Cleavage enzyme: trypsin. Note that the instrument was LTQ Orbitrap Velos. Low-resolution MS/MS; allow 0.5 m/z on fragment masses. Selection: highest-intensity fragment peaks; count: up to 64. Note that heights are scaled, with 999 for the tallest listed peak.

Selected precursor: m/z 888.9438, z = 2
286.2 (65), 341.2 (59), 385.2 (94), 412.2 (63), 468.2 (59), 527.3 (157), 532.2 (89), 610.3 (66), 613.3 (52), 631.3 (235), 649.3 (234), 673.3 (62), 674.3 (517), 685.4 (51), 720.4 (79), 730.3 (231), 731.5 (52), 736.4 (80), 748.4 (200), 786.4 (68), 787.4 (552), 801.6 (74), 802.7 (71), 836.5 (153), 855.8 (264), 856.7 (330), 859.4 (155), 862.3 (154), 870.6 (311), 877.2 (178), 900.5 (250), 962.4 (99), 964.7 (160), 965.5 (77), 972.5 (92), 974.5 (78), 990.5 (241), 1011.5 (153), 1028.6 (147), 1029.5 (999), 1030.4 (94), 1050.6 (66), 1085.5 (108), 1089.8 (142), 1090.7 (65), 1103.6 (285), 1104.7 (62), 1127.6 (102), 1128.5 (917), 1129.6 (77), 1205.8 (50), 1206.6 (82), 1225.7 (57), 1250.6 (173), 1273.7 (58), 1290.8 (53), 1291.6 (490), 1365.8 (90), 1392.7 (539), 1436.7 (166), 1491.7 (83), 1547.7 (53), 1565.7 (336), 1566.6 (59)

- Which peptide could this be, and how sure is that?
  1. VGEVTYVELLM(ox)DAEGK(+8) | 99%

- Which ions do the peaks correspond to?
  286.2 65 b3
341.2 59 y3
385.2 94 b4
412.2 63 y4
468.2 59 b5-H2O
527.3 157 y5
532.2 89 n/a
610.3 66 n/a
613.3 52 n/a
631.3 235 b6-H2O
649.3 234 b6
673.3 62 n/a
674.3 517 y6
685.4 51 n/a
720.4 79 a7
730.3 231 b7-H2O
731.5 52 b7-H2O isotope
736.4 80 n/a
748.4 200 b7
786.4 68 n/a
787.4 552 y7
801.6 74 n/a
802.7 71 n/a
836.5 153 n/a
855.8 264 n/a
856.7 330 n/a
859.4 155 b8-H2O
862.3 154 n/a
870.6 311 n/a
877.2 178 n/a
900.5 250 y8
962.4 99 n/a
964.7 160 n/a
965.5 77 n/a
972.5 92 b9-H2O
974.5 78 n/a
990.5 241 b9
1011.5 153 y9-H2O
1028.6 147 n/a
1029.5 999 y9
1030.4 94 y9 isotope
1050.6 66 n/a
1085.5 108 b10-H2O
1089.8 142 n/a
1090.7 65 n/a
1103.6 285 b10
1104.7 62 b10 isotope
1127.6 102 n/a
1128.5 917 y10
1129.6 77 y10 isotope
1205.8 50 n/a
1206.6 82 n/a
1225.7 57 n/a
1250.6 173 b11
1273.7 58 y11-H2O
1290.8 53 n/a
1291.6 490 y11
1365.8 90 b12
1392.7 539 y12
1436.7 166 b13
1491.7 83 y13
1547.7 53 b14-H2O
1565.7 336 b14
1566.6 59 b14 isotope

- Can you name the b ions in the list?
  b3, b4, b6, b7, b9, b10, b11, b12, b13 and b14.